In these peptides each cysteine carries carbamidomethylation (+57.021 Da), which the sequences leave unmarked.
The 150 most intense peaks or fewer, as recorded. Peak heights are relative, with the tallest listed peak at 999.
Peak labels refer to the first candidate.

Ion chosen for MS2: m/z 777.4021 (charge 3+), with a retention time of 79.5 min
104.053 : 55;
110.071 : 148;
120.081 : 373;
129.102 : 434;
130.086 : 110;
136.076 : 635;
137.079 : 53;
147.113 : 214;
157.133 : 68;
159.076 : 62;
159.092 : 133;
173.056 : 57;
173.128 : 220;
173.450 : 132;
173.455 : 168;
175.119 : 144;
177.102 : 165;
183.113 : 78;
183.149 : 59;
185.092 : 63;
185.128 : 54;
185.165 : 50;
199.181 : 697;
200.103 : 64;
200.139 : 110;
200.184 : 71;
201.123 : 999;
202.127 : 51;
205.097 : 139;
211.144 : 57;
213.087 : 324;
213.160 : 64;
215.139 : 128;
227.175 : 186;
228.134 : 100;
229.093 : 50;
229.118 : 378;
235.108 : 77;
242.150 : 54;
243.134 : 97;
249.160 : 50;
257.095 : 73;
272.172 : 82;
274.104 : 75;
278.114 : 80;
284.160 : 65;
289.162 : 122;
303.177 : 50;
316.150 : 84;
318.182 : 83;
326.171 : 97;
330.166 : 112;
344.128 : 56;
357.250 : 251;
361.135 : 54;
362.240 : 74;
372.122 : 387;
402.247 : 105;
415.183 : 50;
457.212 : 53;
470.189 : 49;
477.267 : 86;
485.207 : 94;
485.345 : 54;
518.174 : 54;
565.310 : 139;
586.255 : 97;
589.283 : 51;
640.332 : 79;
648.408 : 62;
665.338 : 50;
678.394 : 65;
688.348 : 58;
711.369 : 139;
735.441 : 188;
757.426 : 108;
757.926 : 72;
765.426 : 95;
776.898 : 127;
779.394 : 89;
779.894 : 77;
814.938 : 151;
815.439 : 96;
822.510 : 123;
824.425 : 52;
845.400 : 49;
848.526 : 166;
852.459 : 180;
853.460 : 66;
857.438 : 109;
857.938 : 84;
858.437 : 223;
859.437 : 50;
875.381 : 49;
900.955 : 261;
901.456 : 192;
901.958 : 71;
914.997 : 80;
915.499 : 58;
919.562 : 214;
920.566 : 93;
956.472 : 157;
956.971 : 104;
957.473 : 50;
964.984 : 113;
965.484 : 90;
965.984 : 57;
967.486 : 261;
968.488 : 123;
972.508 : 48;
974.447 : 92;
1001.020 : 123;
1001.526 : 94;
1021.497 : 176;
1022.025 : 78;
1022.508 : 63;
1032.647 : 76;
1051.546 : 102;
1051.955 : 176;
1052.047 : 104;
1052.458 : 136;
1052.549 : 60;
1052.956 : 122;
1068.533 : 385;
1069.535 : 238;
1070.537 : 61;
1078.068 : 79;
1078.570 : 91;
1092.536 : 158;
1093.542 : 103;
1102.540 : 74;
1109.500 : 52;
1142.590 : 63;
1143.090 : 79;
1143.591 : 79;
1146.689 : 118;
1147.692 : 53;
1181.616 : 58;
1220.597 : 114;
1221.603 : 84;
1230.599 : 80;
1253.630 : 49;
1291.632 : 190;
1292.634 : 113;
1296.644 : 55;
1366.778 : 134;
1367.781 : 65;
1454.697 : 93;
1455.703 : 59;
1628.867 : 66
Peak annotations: 147.11 y1; 357.25 y3; 485.35 y4; 648.41 y5; 735.44 y6; 848.53 y7; 919.56 y8; 1032.65 y9; 1146.69 y10; 1366.78 y12; 757.43 y13^2+; 1628.87 y14; 814.94 y14^2+; 915.00 y16^2+; 972.51 y17^2+; 1001.02 y18^2+; 1051.55 y19^2+; 229.12 b2; 330.17 b3; 129.10 y1-H2O; 130.09 y1-NH3; 201.12 a2; 274.10 TGD internal; 316.15 DSI internal; 361.14 TGDS internal; 120.08 Imm-F; 136.08 Imm-Y; 137.08 Imm-Y iso1; 202.13 a2 iso1; 757.93 y13^2+ iso1; 815.44 y14^2+ iso1; 915.50 y16^2+ iso1; 920.57 y8 iso1; 1001.53 y18^2+ iso1; 1052.05 y19^2+ iso1; 1052.55 y19^2+ iso2; 1147.69 y10 iso1; 1367.78 y12 iso1
Sequence: DLTGDSIDFGYNLALSYKPIK (99%)
Modifications: none
Elemental formula: C107H164N24O34
Theoretical neutral mass: 2329.1842 Da
Intensity explained: 34%
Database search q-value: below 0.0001
Source protein: Outer membrane protein (SMUL_0192, A0AA86AJC3)
Organism: Sulfurospirillum multivorans
Measured neutral mass: 2329.184 Da
Residues the ladder does not order: D1-L2, S6-I7, G10-Y11, P19-I20

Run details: The study covers Sulfurospirillum multivorans and Sulfurospirillum cavolei NBRC 109482. Conditions of this sample: material: cells; extract: crude extract, short SDS gel cleanup. Proteolysis was carried out with trypsin. Which instrument and fragmentation? Orbitrap Fusion and HCD.